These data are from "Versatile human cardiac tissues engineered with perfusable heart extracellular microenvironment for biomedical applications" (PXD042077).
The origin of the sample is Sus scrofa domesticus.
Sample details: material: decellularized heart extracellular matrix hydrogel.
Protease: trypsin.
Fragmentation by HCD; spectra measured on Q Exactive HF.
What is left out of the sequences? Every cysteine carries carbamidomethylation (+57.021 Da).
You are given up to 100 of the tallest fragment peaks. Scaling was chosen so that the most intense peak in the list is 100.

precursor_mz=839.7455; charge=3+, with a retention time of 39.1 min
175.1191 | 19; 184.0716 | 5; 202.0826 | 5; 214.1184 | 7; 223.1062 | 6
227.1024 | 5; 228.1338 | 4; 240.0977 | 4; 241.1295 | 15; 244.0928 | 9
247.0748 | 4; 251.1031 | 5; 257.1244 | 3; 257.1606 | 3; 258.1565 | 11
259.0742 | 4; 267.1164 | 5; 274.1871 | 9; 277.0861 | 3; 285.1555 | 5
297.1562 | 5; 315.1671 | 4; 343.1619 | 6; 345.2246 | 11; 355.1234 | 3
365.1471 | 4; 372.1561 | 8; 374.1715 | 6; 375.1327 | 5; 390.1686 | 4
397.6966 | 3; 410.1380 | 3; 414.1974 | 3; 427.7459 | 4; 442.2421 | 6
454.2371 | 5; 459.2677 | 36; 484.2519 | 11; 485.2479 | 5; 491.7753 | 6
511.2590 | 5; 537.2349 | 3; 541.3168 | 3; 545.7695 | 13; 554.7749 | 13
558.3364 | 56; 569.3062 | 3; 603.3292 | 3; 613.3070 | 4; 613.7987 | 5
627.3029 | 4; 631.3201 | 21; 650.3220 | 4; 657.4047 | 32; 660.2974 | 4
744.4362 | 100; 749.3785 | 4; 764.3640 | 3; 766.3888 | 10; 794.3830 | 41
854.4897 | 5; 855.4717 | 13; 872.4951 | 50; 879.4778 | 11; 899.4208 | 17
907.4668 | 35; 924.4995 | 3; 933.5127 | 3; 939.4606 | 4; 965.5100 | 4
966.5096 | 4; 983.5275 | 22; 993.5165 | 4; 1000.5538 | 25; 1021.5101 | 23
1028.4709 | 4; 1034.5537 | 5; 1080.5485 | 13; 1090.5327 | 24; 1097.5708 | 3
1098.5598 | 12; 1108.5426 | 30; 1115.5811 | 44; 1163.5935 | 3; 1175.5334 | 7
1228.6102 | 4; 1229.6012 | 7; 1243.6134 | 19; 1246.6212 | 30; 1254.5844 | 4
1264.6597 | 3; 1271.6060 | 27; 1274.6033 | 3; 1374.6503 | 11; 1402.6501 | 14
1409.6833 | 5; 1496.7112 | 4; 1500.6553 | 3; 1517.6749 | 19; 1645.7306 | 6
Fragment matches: y1 +R (175.12); y2 +V (274.19); y3 +A (345.22); y4 +N (459.27); y5 +V (558.34); y6 +V (657.40); y7 +S (744.44); y8 +Q (872.50); y9 +Q (1000.55); y10 +D (1115.58); y11 +M (1246.62); y12 +Y (1409.68); y13 +S (1496.71); b2 +TR (258.16); b4 +PE (484.25); b5 +F (631.32); b6 +Y (794.38); b6^2 (397.70); b7 +L (907.47); b7^2 (454.24); b8 +N (1021.51); b8^2 (511.26); b9 +S (1108.54); b9^2 (554.77); b10 +Y (1271.61); b11 +M (1402.65); b12 +D (1517.67); b13 +Q (1645.73); y2-NH3 (257.16); y4-NH3 (442.24); y8-H2O (854.49); y8-NH3 (855.47); y8-H2O^2 (427.75); y9-NH3 (983.53); y9-H2O^2 (491.78); y10-H2O (1097.57); y10-NH3 (1098.56); y11-H2O (1228.61); y11-NH3 (1229.60); b2-NH3 (241.13); b5-H2O (613.31); b9-H2O (1090.53); b9-H2O^2 (545.77); b10-NH3 (1254.58); b10-H2O^2 (627.30); b12-NH3 (1500.66); a5 (603.33); a6 (766.39); a7 (879.48); a8 (993.52); a9 (1080.55); a10 (1243.61); a11 (1374.65); int. NS-H2O (184.07); int. NS (202.08); int. VN (214.12); int. SY-CO (223.11); int. PE (227.10); int. LN (228.13); int. DQ (244.09); int. MD (247.07); int. SY (251.10); int. QQ (257.12); int. VNA (285.16); int. LNS-H2O (297.16); int. LNS (315.17); int. NSY (365.15); int. PEF (374.17); int. MDQ (375.13); int. YMD (410.14); int. PEFY (537.23); int. PEFYL (650.32); int. PEFYLN (764.36)
Best match: TRPEFYLNSYMDQQSVVNAVR
Chance of being right: 99%
Formula: C110H169N31O35S
Monoisotopic mass: 2516.2118 Da
Precursor mass error: +1.1 ppm
Explained intensity: 89%
Backbone bonds with an ion: 18 of 20
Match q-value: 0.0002
Neutral mass: 2516.215 Da